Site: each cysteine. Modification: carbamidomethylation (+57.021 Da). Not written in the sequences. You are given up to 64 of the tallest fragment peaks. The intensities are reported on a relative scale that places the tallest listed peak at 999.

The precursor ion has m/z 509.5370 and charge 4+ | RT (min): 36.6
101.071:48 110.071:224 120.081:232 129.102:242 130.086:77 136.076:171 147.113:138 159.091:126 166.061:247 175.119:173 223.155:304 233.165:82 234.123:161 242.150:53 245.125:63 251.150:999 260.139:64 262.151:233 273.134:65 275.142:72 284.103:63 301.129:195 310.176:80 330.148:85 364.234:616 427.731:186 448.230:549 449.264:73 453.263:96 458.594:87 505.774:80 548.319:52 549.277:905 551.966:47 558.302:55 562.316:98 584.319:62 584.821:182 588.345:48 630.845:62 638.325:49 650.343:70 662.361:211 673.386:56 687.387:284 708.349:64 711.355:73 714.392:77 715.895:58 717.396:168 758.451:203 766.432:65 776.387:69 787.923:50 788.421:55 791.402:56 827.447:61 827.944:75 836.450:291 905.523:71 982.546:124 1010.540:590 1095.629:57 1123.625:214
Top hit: IHIPFKGRPTPEITWSR - confident
Modifications: none
Theoretical neutral mass: 2034.1163 Da
Mass error: +1.3 ppm
Intensity explained: 55%
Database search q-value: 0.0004
Protein: Titin (TTN, Q8WZ42)
Order not fixed by the main ion series: I1-H2, G7-P11
What each peak is:
110.071	immonium H
120.081	immonium F
159.091	immonium W
175.119	y1
223.155	a2
245.125	y2-NH3
251.150	b2
262.151	y2
275.142	y4^2+
364.234	b3
448.230	y3
458.594	b12^3+
549.277	y4
650.343	y11^2+
662.361	y5
687.387	b12^2+
714.392	y12^2+
787.923	y13^2+
788.421	y13^2+ M+1
791.402	y6
827.447	y14-H2O^2+
827.944	y14-NH3^2+
836.450	y14^2+

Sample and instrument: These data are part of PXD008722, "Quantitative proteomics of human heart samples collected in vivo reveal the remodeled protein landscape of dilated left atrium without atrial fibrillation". Origin (species): Homo sapiens. Sample details: material: right atrium biopsy; clinical group: mitral valve regurgitation; fraction: 6. Proteolysis: trypsin. Precursors were fragmented using HCD; instrument: Q Exactive.